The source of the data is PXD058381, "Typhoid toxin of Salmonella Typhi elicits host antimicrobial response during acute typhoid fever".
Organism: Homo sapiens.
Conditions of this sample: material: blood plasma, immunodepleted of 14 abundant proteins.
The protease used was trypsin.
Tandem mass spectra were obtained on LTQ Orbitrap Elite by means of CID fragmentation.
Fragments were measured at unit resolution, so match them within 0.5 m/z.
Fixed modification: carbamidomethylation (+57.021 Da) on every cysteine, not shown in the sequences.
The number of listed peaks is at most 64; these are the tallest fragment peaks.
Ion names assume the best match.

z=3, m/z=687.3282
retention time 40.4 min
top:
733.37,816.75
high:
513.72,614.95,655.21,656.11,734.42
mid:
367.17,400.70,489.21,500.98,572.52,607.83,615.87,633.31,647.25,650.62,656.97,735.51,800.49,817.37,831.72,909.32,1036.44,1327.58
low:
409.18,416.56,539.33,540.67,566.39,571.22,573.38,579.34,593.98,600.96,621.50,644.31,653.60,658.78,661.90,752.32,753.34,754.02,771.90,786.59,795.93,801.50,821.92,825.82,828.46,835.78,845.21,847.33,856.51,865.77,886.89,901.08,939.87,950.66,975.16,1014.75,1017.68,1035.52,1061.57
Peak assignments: 367.17 y6++; 489.21 y4; 500.98 y9++; 579.34 b10++; 614.95 b11++; 655.21 b12-H2O++; 733.37 y6; 734.42 y6 13C; 786.59 b14++; 816.75 y14++; 1327.58 b12
Interpretation: LAENQKSCEPAVPFPCGR, 90%
Calculated mass: 2058.9615 Da
Intensity explained: 41%
Source protein: Coagulation factor IX (F9, P00740)
Location: 163-180
Observed mass: 2058.963 Da
Order taken from the database: L1-N4, Q5-E9, P13-F14, P15-R18